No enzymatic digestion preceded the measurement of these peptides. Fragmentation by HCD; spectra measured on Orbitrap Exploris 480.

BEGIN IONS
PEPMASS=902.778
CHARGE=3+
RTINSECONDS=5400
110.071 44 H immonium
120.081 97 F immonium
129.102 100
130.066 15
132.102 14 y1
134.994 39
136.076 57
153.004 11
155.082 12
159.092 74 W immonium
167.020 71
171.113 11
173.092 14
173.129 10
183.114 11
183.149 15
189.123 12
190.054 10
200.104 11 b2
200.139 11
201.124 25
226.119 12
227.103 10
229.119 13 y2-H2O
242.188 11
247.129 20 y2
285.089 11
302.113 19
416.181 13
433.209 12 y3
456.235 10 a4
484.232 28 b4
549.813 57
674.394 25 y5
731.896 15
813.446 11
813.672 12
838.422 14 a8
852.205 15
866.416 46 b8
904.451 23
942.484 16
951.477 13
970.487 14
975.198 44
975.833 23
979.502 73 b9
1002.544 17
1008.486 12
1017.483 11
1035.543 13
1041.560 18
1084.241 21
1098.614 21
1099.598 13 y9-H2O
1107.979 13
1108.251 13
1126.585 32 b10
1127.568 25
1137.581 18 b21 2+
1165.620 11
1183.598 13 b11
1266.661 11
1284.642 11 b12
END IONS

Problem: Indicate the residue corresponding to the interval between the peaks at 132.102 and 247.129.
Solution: That is a gap of 115.027, so it matches aspartate (D) (residue mass 115.027).

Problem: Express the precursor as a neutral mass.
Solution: Multiplying (m/z − 1.00728) by 3 gives a neutral mass of 2705.312 Da.

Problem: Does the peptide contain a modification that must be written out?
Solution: Yes, it bears oxidation on M15.

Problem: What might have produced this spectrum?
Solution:
1. AQFHPDGLIFGTGTM[Oxidation]DSQIKIWDL (0.99)